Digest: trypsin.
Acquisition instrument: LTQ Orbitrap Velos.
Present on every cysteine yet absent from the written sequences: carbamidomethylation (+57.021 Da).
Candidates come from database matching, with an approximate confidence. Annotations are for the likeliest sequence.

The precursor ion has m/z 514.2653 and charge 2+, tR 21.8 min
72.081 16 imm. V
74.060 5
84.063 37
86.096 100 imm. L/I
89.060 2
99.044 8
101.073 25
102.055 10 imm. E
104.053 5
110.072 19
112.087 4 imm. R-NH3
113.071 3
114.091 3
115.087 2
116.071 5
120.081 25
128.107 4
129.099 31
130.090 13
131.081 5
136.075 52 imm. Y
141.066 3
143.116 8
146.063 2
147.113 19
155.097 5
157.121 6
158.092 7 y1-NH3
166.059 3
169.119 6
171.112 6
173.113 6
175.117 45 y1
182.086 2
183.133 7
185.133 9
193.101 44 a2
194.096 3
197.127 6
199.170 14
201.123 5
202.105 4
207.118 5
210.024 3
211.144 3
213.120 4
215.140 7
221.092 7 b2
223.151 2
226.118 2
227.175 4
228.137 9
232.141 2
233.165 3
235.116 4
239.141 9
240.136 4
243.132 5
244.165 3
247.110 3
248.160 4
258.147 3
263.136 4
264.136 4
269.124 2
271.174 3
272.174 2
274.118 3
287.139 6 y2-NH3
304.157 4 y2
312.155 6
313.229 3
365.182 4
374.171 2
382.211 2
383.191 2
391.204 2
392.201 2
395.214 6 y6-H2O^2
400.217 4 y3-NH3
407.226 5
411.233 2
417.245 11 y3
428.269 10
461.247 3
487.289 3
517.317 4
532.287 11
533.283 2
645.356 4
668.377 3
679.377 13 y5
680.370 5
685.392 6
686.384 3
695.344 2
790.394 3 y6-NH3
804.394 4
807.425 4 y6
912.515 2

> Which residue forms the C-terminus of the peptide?
R, arginine.

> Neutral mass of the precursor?
The calculation (m/z − 1.00728) × 2 returns 1026.516 Da.

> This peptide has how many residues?
8 residues in total.

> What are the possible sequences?
GYQYVLER - high, 98%

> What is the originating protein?
Beta-crystallin A2 (Cryba2, Q9JJV1), residues 160 to 167.

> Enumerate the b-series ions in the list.
b2.

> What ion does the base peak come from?
At m/z 86.096: imm. L/I, corresponding to the immonium ion of leucine or isoleucine.

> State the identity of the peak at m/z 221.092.
The peak at m/z 221.092 is the ion b2, which here means the first 2 residues (GY), charge 1+.